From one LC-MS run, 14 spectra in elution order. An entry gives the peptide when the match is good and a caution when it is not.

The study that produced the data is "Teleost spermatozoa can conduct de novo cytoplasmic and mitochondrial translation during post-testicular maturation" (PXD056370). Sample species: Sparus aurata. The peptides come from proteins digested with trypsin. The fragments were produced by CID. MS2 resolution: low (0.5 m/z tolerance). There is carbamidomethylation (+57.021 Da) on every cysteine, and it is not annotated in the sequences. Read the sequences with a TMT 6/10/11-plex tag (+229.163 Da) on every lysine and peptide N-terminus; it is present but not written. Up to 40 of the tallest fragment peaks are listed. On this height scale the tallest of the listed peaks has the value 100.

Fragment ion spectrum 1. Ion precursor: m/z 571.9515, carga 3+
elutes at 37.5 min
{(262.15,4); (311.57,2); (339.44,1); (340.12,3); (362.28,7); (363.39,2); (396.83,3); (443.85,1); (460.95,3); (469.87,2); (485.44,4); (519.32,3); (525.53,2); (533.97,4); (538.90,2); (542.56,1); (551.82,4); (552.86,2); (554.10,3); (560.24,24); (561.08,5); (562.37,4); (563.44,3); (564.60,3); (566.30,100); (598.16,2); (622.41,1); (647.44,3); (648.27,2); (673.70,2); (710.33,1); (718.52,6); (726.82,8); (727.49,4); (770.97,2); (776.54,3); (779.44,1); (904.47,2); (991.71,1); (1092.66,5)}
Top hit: SPAHTSQEQQESR
Assignment confidence: 65%
Could also be: none in contention
Interpreted peaks: 262.15 (y2) | 362.28 (b5++) | 396.83 (b6-H2O++) | 469.87 (b7++) | 485.44 (b3) | 519.32 (y4) | 525.53 (b8-H2O++) | 566.30 (prec-H2O+++) | 647.44 (y5) | 776.54 (y6) | 904.47 (y7) | 1092.66 (y9)

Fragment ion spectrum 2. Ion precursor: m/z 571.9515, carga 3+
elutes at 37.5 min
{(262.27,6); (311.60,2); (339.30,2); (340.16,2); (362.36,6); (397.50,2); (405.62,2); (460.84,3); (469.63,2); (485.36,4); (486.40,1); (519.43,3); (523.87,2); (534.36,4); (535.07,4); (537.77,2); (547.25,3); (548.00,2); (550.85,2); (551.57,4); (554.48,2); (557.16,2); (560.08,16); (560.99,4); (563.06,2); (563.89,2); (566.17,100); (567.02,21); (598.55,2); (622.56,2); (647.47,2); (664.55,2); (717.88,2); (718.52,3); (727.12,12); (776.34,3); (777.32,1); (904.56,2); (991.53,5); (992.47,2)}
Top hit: SPAHTSQEQQESR
Assignment confidence: 65%
Could also be: none in contention
Interpreted peaks: 262.27 (y2) | 362.36 (b5++) | 485.36 (b3) | 486.40 (b3 M+1) | 519.43 (y4) | 534.36 (b8++) | 566.17 (prec-H2O+++) | 622.56 (b4) | 727.12 (b11++) | 776.34 (y6) | 777.32 (y6 M+1) | 904.56 (y7) | 991.53 (y8) | 992.47 (y8 M+1)

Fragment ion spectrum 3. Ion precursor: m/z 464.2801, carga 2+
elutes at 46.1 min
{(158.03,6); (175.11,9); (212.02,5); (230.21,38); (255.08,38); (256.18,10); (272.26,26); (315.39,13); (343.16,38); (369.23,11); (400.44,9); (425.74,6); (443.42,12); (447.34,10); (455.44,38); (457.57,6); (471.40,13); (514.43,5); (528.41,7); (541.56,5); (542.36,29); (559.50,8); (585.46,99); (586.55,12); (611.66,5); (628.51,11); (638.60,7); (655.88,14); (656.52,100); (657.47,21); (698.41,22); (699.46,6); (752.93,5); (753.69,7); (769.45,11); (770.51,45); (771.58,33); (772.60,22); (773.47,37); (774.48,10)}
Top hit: IGAANPR
Assignment confidence: 90%
Could also be: none in contention
Calculated monoisotopic mass: 926.5501 Da | Precursor error: -4.7 ppm | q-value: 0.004 | Protein: Carbonic anhydrase (cahz, A0A671VMP8) | Protein's organism: Sparus aurata | Order not shown by the fragments: none
Interpreted peaks: 158.03 (y1-NH3) | 175.11 (y1) | 272.26 (y2) | 315.39 (a1) | 343.16 (b1) | 369.23 (y3-NH3) | 400.44 (b2) | 443.42 (a3) | 455.44 (prec-H2O++) | 457.57 (y4) | 471.40 (b3) | 514.43 (a4) | 528.41 (y5) | 542.36 (b4) | 585.46 (y6) | 586.55 (y6 M+1) | 628.51 (a5) | 638.60 (b5-H2O) | 656.52 (b5) | 657.47 (b5 M+1) | 753.69 (b6)

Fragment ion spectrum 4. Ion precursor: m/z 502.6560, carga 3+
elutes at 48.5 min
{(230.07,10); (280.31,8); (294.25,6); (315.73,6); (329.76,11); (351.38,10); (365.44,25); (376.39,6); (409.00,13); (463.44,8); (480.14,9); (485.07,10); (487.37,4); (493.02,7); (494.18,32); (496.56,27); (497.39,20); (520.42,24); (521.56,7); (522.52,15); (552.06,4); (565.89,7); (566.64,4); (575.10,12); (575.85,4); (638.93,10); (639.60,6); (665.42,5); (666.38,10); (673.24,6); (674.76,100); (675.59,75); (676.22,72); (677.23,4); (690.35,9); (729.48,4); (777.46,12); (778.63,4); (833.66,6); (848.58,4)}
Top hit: KAATSNVK
Assignment confidence: 30%
Could also be: none in contention
Interpreted peaks: 294.25 (b1++) | 329.76 (b2++ or y4-H2O++) | 365.44 (b3++) | 376.39 (y1) | 565.89 (b7++) | 676.22 (y4) | 677.23 (y4 M+1) | 729.48 (b3) | 777.46 (y5) | 778.63 (y5 M+1) | 848.58 (y6)

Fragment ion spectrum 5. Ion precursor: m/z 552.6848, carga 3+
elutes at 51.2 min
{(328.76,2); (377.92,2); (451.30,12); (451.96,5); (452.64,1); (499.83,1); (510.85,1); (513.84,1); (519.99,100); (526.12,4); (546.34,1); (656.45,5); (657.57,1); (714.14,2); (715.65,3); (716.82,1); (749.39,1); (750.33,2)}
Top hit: no peptide assigned

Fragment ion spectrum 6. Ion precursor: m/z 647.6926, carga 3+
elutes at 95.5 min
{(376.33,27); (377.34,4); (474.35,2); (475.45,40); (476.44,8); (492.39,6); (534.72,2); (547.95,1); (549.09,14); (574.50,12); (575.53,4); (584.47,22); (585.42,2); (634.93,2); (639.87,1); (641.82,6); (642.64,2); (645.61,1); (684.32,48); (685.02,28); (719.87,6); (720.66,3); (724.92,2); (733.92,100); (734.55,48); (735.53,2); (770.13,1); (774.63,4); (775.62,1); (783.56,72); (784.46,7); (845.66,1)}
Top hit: LADHSDDLAEAVVK
Assignment confidence: 99%
Could also be: none in contention
Calculated monoisotopic mass: 1940.0621 Da | Precursor error: -3.1 ppm | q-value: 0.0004 | Protein: Sperm-associated antigen 6 (SPAG6, A0A671WBP1) | Protein's organism: Sparus aurata | Order not shown by the fragments: L1-D7, E10-A11
Interpreted peaks: 376.33 (y1) | 475.45 (y2) | 476.44 (y2 M+1) | 492.39 (b7++) | 549.09 (b8++) | 574.50 (y3) | 575.53 (y3 M+1) | 584.47 (b9++) | 641.82 (prec-H2O+++) | 684.32 (b11++) | 733.92 (b12++) | 774.63 (y5) | 775.62 (y5 M+1) | 783.56 (b13++)

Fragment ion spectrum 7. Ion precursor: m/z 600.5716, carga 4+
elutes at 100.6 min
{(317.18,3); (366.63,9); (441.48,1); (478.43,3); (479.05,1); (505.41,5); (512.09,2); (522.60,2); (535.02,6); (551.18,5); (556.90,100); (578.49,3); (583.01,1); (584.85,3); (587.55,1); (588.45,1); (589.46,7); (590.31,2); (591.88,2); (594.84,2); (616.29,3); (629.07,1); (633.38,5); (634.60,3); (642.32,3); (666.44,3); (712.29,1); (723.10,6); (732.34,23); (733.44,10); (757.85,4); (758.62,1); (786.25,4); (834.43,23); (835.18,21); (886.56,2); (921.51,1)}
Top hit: QFQVPGPGQYIPEHSEK
Assignment confidence: 99%
Could also be: none in contention
Calculated monoisotopic mass: 2398.2687 Da | Precursor error: -4.7 ppm | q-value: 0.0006 | Protein: Tripartite motif containing 35-30 (cimap1b, A0A671YE86) | Protein's organism: Sparus aurata | Order not shown by the fragments: Q1-Q3, G6-Q9, P12-K17
Interpreted peaks: 366.63 (b4++) | 478.43 (y6++) | 535.02 (y7++) | 556.90 (y13+++) | 584.85 (b9++) | 633.38 (b3) | 666.44 (b10++) | 723.10 (b11++) | 732.34 (b4) | 733.44 (b4 M+1) | 786.25 (y12++) | 834.43 (y13++)

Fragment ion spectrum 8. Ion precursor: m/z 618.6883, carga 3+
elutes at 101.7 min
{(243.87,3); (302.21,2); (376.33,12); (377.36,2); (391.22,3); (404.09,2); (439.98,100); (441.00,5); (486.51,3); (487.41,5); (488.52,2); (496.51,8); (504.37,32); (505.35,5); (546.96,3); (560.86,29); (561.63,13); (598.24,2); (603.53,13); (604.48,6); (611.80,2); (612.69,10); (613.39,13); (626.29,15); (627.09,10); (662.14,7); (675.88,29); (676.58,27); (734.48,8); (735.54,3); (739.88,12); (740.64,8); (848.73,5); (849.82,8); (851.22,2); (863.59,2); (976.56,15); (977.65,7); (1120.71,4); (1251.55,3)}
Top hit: RYITDLEMVQK
Assignment confidence: 99%
Could also be: none in contention
Calculated monoisotopic mass: 1853.0487 Da | Precursor error: -3.0 ppm | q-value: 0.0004 | Protein: Mitochondria-eating protein (SPATA18, A0A671YB77) | Protein's organism: Sparus aurata | Order not shown by the fragments: R1-D5
Interpreted peaks: 376.33 (y1) | 377.36 (y1 M+1) | 439.98 (b5++) | 496.51 (b6++) | 504.37 (y2) | 505.35 (y2 M+1) | 560.86 (b7++) | 603.53 (y3) | 604.48 (y3 M+1) | 612.69 (prec-H2O+++) | 626.29 (b8++) | 675.88 (b9++) | 734.48 (y4) | 739.88 (b10++) | 863.59 (y5) | 976.56 (y6) | 977.65 (y6 M+1) | 1120.71 (b7) | 1251.55 (b8)

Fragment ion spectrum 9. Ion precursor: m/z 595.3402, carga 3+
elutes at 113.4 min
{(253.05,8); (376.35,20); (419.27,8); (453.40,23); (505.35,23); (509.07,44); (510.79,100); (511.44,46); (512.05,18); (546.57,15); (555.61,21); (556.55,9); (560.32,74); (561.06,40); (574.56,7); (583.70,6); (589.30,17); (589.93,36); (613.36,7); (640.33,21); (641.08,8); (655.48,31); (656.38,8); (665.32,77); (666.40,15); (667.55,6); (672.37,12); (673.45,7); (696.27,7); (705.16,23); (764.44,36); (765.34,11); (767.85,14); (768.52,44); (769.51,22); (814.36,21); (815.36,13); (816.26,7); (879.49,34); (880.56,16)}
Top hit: VLAAALHDVCEK
Assignment confidence: 99%
Could also be: none in contention
Calculated monoisotopic mass: 1783.0068 Da | Precursor error: -4.5 ppm | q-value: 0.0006 | Protein: Dynein axonemal heavy chain 7 (DNAH7, A0A671W003) | Protein's organism: Sparus aurata | Order not shown by the fragments: V1-A5
Interpreted peaks: 253.05 (y2++) | 376.35 (y1) | 453.40 (b7++) | 505.35 (y2) | 509.07 (y6++) | 510.79 (b8++) | 560.32 (b9++) | 640.33 (b10++) | 655.48 (b5) | 656.38 (b5 M+1) | 665.32 (y3) | 666.40 (y3 M+1) | 705.16 (b11++) | 764.44 (y4) | 765.34 (y4 M+1) | 768.52 (b6) | 769.51 (b6 M+1) | 879.49 (y5) | 880.56 (y5 M+1)

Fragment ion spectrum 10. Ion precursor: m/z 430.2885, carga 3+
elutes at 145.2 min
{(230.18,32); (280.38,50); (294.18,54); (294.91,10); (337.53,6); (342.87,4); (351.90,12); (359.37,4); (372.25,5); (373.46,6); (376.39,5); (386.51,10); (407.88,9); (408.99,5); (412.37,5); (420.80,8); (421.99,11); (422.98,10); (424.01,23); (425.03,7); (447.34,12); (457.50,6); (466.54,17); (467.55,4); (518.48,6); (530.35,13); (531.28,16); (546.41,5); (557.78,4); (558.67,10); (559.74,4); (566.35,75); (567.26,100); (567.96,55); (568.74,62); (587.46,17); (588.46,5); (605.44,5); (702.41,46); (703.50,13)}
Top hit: no reliable match

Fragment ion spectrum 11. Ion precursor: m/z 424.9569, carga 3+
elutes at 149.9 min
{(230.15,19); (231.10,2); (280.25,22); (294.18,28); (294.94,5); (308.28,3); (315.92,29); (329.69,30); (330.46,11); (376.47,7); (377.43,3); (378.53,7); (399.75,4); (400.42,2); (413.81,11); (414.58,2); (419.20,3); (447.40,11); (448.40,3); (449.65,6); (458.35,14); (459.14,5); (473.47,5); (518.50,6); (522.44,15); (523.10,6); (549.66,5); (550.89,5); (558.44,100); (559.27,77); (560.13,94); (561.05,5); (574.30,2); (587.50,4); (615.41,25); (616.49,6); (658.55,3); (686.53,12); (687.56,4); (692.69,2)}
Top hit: no confident match

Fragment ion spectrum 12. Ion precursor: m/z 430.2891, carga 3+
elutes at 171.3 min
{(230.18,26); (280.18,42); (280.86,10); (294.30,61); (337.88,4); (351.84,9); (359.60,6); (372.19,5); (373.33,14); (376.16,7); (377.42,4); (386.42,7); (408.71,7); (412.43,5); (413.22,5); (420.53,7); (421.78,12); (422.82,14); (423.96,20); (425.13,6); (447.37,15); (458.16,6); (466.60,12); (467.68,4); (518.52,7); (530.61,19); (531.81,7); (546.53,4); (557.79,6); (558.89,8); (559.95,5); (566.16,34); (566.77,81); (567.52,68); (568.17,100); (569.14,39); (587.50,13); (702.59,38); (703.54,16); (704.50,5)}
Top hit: unknown

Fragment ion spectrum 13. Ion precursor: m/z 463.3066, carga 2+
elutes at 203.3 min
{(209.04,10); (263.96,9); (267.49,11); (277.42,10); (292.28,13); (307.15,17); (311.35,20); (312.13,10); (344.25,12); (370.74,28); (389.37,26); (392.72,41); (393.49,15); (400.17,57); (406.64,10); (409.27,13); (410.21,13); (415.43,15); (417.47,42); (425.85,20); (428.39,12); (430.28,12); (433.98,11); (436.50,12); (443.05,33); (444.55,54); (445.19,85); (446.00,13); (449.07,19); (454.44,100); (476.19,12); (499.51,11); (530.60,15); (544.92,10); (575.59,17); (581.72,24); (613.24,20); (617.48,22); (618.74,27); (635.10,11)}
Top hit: unassigned

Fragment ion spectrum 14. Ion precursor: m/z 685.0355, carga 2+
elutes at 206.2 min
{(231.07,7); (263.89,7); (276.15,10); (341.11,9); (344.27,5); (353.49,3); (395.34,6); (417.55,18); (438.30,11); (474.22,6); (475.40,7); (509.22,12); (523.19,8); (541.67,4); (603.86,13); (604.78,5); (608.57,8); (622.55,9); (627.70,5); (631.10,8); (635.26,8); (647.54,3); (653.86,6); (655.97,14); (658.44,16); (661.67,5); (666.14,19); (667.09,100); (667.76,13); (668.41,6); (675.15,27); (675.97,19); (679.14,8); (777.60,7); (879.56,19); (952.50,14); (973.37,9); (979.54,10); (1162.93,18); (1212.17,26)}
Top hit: no reliable match